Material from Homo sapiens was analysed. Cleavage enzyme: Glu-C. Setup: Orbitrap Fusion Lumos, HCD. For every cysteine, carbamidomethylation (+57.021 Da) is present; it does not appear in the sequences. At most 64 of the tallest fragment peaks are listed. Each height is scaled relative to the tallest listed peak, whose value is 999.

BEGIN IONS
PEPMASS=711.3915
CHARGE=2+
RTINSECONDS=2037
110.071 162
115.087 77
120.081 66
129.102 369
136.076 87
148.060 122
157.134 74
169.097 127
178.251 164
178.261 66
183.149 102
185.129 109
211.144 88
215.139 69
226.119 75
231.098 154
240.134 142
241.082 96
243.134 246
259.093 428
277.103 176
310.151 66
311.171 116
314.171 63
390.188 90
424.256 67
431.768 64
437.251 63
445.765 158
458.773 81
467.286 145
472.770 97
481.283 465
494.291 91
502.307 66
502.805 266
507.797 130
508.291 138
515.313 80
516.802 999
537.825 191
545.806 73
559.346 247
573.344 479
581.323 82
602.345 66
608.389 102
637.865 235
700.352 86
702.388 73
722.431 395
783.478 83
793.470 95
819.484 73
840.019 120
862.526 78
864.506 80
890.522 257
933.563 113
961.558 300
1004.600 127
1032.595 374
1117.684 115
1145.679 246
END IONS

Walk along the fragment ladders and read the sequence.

A neutral mass of 1420.768 Da follows from the precursor at m/z 711.3915 with charge 2+.

Beginning at water plus a proton (19.018), read the y ions from the C-terminus:
y1 148.060: +129.042 = E
y2 277.103: +129.043 = E
y3 390.188: +113.085 = L/I
y(n) 700.352: +310.164 = residues left unassigned
From: last y ion; to: whole peptide (MH+); difference: 721.42 = residues left unassigned

Reading from the N-terminal end, the b series starts at a proton (1.007):
b(n) 608.389: +607.382 = residues left unassigned
b(n) 722.431: +114.042 = N
b(n) 819.484: +97.053 = P
b(n) 890.522: +71.038 = A
b(n) 961.558: +71.036 = A
b(n) 1032.595: +71.037 = A
b(n) 1145.679: +113.084 = L/I
From the last b ion to the whole peptide (MH+, less water): 258.09 = tentatively E + E

Combined: [607.382]NPAAALEE. These steps give only the mass of each gap. Mass does not tell L from I, so L stands for either.

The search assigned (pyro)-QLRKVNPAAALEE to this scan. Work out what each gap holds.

607.382: (pyro)-QLRKV, 607.381 by calculation
The peptide's calculated mass is 1420.767 Da.

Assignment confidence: 99%
Assignments: y1 (148.060) | internal AL-CO (157.134) | internal PA (169.097) | internal AL (185.129) | internal LE-CO (215.139) | internal PAA (240.134) | internal LE (243.134) | y2-H2O (259.093) | y2 (277.103) | internal VNP (311.171) | internal ALE (314.171) | y3 (390.188) | internal PAAAL (424.256) | b8-NH3(2+) (437.251) | b8(2+) (445.765) | b9-NH3(2+) (472.770) | b9(2+) (481.283) | b10-H2O(2+) (507.797) | b10-NH3(2+) (508.291) | b10(2+) (516.802) | b11(2+) (573.344) | b5 (608.389) | b12(2+) (637.865) | y7 (700.352) | parent-H2O(2+) (702.388) | b6 (722.431) | b7 (819.484) | a8 (862.526) | b8 (890.522) | a9 (933.563) | b9 (961.558) | a10 (1004.600) | b10 (1032.595) | a11 (1117.684) | b11 (1145.679)